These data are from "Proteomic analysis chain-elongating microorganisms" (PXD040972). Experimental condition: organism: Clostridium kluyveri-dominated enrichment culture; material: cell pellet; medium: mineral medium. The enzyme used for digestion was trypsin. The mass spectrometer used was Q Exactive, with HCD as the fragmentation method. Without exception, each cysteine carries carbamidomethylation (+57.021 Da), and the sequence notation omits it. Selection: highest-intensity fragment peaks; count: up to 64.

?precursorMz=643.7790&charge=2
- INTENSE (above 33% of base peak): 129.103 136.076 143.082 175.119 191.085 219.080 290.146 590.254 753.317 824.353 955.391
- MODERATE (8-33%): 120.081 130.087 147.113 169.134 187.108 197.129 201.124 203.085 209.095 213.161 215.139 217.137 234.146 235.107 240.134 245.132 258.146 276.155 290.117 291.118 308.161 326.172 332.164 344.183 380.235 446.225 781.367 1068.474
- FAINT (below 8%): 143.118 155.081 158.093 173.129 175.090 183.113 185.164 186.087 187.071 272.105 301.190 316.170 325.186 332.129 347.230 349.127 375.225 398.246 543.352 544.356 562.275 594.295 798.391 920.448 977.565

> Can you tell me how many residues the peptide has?
It has 11 residues.

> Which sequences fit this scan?
1. SMIMAYGQDDR	0.99

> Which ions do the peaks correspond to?
  136.08 Y immonium
  158.09 y1-NH3
  175.09 internal MA-CO
  175.12 y1
  186.09 internal GQ
  191.09 a2
  203.09 internal MA
  217.14 internal MI-CO
  219.08 b2
  235.11 internal AY
  245.13 internal MI
  290.15 y2
  316.17 internal IMA
  332.16 b3
  590.25 y5
  753.32 y6
  824.35 y7
  955.39 y8
  1068.47 y9

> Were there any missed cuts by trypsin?
No, none.